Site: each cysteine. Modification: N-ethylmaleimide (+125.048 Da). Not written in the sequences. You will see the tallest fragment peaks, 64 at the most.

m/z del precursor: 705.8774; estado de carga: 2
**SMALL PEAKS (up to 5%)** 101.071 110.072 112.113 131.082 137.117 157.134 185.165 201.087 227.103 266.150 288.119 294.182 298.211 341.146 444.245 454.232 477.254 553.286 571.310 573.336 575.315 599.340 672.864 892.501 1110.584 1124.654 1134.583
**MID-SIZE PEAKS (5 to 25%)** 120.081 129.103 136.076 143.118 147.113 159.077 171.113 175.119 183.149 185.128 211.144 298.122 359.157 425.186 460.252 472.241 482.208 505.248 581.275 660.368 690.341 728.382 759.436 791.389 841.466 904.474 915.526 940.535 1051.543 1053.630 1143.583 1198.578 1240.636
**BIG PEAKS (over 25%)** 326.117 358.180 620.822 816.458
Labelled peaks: y1 (175.119), y4 (460.252), y5 (573.336), y6 (660.368), y7 (759.436), y8 (816.458), y9 (915.526), y10 (1143.583), y11 (1240.636), y11++ (620.822), b2 (171.113), a2 (143.118), int VPC (425.186), int PCVG (482.208), int PCVGV (581.275)
Putative peptide: AVPCVGVSIGVER (secure)
PTMs: only the fixed ones; Chemical formula: C61H103N17O19S; Share of listed intensity explained: 42%; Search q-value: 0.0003; Protein: histidine--tRNA ligase (HisRS, Q8IQX8); Location: 434-446; Taxon: Drosophila melanogaster; Precursor neutral mass: 1409.740 Da

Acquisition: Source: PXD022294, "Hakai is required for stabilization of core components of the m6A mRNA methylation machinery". Species of origin: Drosophila melanogaster. Protease used: trypsin. Fragment spectra were generated by HCD and measured on Q Exactive Plus.